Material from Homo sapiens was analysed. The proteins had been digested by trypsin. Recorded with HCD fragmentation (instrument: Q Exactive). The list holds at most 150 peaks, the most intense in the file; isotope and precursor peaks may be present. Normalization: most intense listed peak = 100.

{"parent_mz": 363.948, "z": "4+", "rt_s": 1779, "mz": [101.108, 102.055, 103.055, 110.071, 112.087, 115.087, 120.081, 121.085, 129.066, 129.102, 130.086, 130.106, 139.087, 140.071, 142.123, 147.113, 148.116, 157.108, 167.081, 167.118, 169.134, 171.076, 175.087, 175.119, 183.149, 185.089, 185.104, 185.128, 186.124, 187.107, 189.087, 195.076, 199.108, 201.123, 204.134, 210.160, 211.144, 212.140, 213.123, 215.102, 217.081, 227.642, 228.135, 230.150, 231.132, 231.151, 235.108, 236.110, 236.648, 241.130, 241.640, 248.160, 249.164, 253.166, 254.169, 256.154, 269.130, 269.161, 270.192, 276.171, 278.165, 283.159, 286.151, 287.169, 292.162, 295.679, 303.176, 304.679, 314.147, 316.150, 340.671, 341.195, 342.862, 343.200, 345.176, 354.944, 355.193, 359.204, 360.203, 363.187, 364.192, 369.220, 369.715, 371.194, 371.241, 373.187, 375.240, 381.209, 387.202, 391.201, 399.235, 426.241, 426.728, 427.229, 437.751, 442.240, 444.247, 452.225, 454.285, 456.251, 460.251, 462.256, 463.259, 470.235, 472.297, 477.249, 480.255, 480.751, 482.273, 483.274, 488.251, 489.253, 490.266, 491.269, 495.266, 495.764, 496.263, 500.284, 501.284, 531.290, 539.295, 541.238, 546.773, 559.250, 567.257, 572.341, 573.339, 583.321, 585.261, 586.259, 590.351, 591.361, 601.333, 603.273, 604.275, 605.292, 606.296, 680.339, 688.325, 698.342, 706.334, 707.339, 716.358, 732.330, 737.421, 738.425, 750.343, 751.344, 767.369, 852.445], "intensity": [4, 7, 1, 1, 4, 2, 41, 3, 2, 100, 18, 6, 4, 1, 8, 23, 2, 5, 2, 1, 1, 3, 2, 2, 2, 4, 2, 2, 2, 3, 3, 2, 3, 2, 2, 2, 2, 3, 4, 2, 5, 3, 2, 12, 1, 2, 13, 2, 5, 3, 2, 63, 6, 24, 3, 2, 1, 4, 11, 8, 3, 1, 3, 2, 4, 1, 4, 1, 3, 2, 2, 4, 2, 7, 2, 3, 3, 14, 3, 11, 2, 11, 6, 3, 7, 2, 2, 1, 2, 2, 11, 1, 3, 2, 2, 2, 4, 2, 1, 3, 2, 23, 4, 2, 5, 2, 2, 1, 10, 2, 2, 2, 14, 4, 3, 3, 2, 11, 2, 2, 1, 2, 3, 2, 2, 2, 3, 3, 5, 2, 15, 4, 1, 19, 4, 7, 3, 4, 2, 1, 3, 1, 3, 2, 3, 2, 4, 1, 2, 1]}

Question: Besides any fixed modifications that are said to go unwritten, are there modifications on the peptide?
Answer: No, there is none to report.

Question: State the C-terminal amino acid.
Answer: Lysine, i.e. K.

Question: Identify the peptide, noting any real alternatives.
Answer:
1. IRETTDFKVDTK - 99%

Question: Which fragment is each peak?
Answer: y1-H2O (129.102), y2 (248.160), immonium F (120.081), b2-NH3 (253.166), y4 (462.256), y1 (147.113), y1-NH3 (130.086), y5 (590.351), int. DFKV (490.266), y2-H2O (230.150), b4 (500.284), b2 (270.192), b3 (399.235), b4-H2O (482.273), int. FK (276.171), immonium E (102.055), int. KVD (343.200), a3 (371.241), y2+i (249.164), y1-H2O+i (130.106), int. TD (217.081), b5-H2O^2 (292.162), y4+i (463.259), immonium R-NH3 (112.087), immonium K (101.108), y4-H2O (444.247), int. DFKV+i (491.269), int. RE (286.151), y7^2 (426.728), b5-H2O (583.321), y6 (737.421), b2-NH3+i (254.169), a5 (573.339), int. TD-CO (189.087), b6 (716.358), immonium F+i (121.085), int. VD-CO (187.107), y7^2+i (427.229), b4-H2O+i (483.274), b4-H2O^2 (241.640), y5-NH3^2 (287.169), y3-H2O (345.176), y5-H2O (572.341), int. FKV (375.240), y2-H2O+i (231.151), b4+i (501.284), int. VD (215.102), int. RET (387.202), int. DFK (391.201), y1+i (148.116), y8^2 (477.249), y6+i (738.425), int. VDT (316.150), b6-H2O (698.342), y7 (852.445), y5^2 (295.679), b5 (601.333), y2-NH3 (231.132)